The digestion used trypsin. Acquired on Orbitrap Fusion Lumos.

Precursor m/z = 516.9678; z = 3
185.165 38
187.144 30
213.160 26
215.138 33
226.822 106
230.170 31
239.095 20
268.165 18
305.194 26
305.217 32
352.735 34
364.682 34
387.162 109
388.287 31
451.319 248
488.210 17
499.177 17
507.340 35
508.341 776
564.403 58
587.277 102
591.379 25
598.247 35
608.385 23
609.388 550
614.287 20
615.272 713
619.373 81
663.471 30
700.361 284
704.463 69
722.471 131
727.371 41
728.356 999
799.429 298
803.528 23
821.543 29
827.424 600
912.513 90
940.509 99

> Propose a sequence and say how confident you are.
RDDEVIVLTGK[TMTpro]
Confidence: firm, 99%

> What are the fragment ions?
185.165 int(VI-CO)
187.144 int(LT-CO)
213.160 int(VI)
215.138 int(LT)
305.194 y3^2+
352.735 y4-H2O^2+
364.682 b6^2+
387.162 b3
451.319 y1
499.177 b4-NH3
508.341 y2
587.277 a5
591.379 y3-H2O
598.247 b5-NH3
609.388 y3
615.272 b5
700.361 a6
704.463 y4-H2O
722.471 y4
728.356 b6
799.429 a7
803.528 y5-H2O
821.543 y5
827.424 b7
912.513 a8
940.509 b8

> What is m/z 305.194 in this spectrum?
That's y3^2+ at m/z 305.194, in other words the last 3 residues (TGK), charge 2+.

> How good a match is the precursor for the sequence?
Theoretical m/z 516.9687; mass error -1.8 ppm.